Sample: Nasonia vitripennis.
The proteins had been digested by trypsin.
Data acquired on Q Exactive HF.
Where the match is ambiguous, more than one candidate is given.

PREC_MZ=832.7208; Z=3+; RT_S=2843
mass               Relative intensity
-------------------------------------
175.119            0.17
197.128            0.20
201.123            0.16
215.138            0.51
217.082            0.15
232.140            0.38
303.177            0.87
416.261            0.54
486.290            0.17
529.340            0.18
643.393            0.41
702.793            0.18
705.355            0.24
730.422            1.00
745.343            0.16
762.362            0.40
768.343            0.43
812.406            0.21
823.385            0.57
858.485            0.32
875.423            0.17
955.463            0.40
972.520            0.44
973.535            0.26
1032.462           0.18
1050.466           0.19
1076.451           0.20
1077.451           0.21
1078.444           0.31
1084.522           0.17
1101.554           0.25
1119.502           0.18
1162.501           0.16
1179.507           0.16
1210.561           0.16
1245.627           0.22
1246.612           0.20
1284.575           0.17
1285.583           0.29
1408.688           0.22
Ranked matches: {"EIDSFKNTDESEENQSNLIAGR": "99%"}
Modifications: none
Molecular formula: C102H162N30O43
Calculated monoisotopic mass: 2495.1412 Da
Intensity explained: 52%
Cleavages seen: 12 of 21
Peak assignments:
175.119 → y1
232.140 → y2
303.177 → y3
416.261 → y4
529.340 → y5
643.393 → y6
730.422 → y7
858.485 → y8
972.520 → y9
1101.554 → y10
1050.466 → b9
1179.507 → b10
1084.522 → y10-NH3
1032.462 → b9-H2O
1162.501 → b10-NH3
215.138 → a2
217.082 → internal TD